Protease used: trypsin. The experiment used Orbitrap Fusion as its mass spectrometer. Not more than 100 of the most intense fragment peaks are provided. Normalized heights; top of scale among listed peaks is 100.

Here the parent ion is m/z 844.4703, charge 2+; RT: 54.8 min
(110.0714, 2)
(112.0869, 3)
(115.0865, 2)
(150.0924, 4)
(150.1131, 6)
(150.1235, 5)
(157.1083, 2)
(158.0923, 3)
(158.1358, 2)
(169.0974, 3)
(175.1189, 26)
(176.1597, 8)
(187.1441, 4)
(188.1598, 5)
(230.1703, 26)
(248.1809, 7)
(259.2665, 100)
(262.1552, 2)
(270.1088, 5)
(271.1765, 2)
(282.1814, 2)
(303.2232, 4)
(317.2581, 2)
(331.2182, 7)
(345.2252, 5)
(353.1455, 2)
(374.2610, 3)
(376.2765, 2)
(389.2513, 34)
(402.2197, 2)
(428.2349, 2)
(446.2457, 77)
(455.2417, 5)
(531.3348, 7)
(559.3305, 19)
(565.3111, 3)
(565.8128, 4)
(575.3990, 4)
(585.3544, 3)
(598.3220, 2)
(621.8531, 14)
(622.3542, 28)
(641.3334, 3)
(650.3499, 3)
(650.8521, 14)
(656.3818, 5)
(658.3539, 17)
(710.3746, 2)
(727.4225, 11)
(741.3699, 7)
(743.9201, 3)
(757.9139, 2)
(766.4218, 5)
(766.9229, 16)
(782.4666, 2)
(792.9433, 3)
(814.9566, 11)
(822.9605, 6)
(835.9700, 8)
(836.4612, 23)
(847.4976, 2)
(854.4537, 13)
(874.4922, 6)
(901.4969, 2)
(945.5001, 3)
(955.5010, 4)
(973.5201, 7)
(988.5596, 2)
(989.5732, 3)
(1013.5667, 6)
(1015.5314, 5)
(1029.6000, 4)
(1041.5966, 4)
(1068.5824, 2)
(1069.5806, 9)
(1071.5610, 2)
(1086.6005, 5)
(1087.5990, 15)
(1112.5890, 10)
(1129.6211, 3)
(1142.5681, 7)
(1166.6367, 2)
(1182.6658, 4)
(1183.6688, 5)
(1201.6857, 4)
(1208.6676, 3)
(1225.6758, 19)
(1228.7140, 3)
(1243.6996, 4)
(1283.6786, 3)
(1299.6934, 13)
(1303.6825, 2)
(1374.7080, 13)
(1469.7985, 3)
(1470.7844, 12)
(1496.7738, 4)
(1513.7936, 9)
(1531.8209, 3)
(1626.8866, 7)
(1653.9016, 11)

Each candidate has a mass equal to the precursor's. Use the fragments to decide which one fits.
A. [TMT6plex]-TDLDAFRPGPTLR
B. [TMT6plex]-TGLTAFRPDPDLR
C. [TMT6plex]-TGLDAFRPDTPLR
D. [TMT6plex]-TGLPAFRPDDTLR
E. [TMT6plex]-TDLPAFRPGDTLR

Final answer: E, [TMT6plex]-TDLPAFRPGDTLR. Count the b and y ions that match: 11 for A, 5 for B, 6 for C, 7 for D and 14 for E.

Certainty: high, 99%
Fragment annotation:
ion	m/z
immonium R-NH3	112.0869
y_1-H2O+	157.1083
y_1-NH3+	158.0923
y_1+	175.1189
cleaved tag	230.1703
internal PGD	270.1088
y_2-NH3+	271.1765
internal LPA	282.1814
a_1+	303.2232
b_1+	331.2182
y_3+	389.2513
b_2-H2O+	428.2349
b_2+	446.2457
a_3+	531.3348
b_3+	559.3305
y_10++	565.3111
y_11++	621.8531
y_6-NH3+	641.3334
b_10++	650.3499
b_4+	656.3818
y_6+	658.3539
b_5+	727.4225
b_6+	874.4922
b_7-NH3+	1013.5667
y_9-NH3+	1015.5314
y_10-NH3+	1112.5890
y_10+	1129.6211
y_11-NH3+	1225.6758
b_10+	1299.6934